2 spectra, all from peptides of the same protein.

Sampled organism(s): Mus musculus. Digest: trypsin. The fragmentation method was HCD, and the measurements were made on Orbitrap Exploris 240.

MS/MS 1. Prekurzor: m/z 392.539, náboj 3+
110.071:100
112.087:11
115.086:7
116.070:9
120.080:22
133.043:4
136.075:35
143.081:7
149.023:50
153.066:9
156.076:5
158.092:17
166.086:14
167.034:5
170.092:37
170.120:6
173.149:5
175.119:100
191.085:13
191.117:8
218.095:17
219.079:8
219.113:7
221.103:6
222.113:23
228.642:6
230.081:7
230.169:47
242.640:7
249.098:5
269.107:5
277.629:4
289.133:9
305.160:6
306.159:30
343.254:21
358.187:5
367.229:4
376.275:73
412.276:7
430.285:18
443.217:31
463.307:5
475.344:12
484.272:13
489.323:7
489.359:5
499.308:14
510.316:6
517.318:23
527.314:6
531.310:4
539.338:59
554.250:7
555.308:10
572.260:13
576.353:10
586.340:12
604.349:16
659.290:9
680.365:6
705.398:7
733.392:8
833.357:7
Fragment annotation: 175.119 -> y1 +R, 306.159 -> y2 +M, 443.217 -> y3 +H, 222.113 -> y3++, 572.260 -> y4 +E, 659.290 -> y5 +S, 833.357 -> y7 +SS, 343.254 -> b1 +(+229.16)-I, 430.285 -> b2 +S, 517.318 -> b3 +S, 604.349 -> b4 +S, 733.392 -> b5 +E, 158.092 -> y1-NH3, 289.133 -> y2-NH3, 554.250 -> y4-H2O, 277.629 -> y4-H2O++, 412.276 -> b2-H2O, 499.308 -> b3-H2O, 586.340 -> b4-H2O, 489.323 -> a3, 576.353 -> a4, 705.398 -> a5, 269.107 -> internal HM, 110.071 -> imm(H), 112.087 -> imm(R-NH3), 230.169 -> cleaved tag
Putative IDs:
1) (+229.16)-ISSSEHMR [very high]

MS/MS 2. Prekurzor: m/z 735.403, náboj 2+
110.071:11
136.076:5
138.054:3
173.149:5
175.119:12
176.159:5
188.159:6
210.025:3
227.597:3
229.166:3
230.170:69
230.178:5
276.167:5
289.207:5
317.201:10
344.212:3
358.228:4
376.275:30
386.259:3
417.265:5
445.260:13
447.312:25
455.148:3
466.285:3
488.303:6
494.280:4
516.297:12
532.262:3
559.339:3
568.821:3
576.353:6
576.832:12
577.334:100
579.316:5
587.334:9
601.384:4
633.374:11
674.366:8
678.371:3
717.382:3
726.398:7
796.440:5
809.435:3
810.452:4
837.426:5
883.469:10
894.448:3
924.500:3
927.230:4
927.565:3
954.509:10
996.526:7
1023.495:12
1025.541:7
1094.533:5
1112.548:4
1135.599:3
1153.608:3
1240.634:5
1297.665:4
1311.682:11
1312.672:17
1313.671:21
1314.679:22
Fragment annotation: 376.275 -> y1 +K(+229.16), 447.312 -> y2 +A, 576.353 -> y3 +E, 633.374 -> y4 +G, 796.440 -> y5 +Y, 883.469 -> y6 +S, 954.509 -> y7 +A, 1025.541 -> y8 +A, 1153.608 -> y9 +Q, 317.201 -> b1 +(+229.16)-S, 445.260 -> b2 +Q, 516.297 -> b3 +A, 587.334 -> b4 +A, 674.366 -> b5 +S, 837.426 -> b6 +Y, 894.448 -> b7 +G, 1023.495 -> b8 +E, 1094.533 -> b9 +A, 1135.599 -> y9-H2O, 289.207 -> a1, 417.265 -> a2, 488.303 -> a3, 559.339 -> a4, 809.435 -> a6, 726.398 -> precursor-H2O++, 136.076 -> imm(Y), 230.170 -> cleaved tag
Putative IDs:
1) (+229.16)-SQAASYGEAK(+229.16) [very high]

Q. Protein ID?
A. Myomesin 2 (Myom2, Q14BI5).

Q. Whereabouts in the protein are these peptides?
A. SQAASYGEAK (91-100), ISSSEHMR (1271-1278).

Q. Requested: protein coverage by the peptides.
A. 18/1463 residues (1%).